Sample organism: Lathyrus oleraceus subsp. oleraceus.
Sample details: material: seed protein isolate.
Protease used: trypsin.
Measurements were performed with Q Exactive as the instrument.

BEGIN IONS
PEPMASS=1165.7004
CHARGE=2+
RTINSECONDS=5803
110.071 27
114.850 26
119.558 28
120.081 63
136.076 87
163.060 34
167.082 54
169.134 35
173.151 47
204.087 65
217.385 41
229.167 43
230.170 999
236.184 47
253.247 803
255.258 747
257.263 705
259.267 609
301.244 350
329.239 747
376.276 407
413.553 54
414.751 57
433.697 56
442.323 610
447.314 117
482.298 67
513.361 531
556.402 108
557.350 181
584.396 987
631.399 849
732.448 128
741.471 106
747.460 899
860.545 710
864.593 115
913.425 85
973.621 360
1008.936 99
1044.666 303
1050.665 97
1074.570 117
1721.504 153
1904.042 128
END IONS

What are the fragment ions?
immonium Y at 136.076; intact tag at 230.170; a(1) at 301.244; b(1) at 329.239; y(1) at 376.276; b(2) at 442.323; y(2) at 447.314; b(3) at 513.361; a(4) at 556.402; b(4) at 584.396; y(4) at 631.399; y(5) at 732.448; b(5) at 747.460; b(6) at 860.545; b(7) at 973.621; b(8) at 1044.666; y(9) at 1074.570

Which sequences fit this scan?
(tmt)-VIAAYLLAVLGGNNTPSAK(tmt)
ID confidence: 99%

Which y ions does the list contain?
y1, y2, y4, y5 and y9.

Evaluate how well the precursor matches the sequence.
Theory gives m/z 1165.6960; the error is then +3.7 ppm.

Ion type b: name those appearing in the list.
b1, b2, b3, b4, b5, b6, b7 and b8.